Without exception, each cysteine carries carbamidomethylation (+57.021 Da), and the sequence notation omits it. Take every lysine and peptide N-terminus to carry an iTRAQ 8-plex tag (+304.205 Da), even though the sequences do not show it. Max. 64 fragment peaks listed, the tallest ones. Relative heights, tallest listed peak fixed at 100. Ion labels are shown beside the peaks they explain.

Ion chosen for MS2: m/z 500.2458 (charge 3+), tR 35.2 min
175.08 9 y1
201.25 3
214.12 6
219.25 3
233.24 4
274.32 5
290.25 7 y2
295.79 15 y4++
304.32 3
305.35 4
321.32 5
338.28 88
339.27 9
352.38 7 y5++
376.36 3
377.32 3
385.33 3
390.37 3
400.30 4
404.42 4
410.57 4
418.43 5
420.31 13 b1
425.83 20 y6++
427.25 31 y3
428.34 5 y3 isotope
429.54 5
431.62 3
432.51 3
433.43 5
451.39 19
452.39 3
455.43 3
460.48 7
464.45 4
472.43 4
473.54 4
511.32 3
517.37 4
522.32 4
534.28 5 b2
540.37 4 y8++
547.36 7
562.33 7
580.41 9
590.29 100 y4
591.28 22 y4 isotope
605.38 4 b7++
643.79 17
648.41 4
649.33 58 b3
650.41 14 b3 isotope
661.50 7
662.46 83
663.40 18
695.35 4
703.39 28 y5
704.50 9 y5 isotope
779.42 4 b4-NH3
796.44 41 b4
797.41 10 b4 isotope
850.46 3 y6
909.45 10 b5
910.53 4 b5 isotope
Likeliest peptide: DNDFIYHDR - 0.99
Mods: only the fixed ones; Molecular formula: C59[13C]7H95N18[15N]O21; Mass error: +0.0 ppm; Bond coverage: 8 of 8; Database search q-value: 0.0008; Precursor neutral mass: 1497.716 Da

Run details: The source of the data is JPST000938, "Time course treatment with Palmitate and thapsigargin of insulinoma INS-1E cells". The biological material was derived from Rattus rattus. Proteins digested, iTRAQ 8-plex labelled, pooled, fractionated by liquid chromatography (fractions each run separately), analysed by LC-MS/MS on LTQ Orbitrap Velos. Sample details: material: INS-1E insulinoma cells; strain: INS-1E. Protease: trypsin. Setup: LTQ Orbitrap Velos, CID. Fragment masses are of low resolution, good to about 0.5 m/z.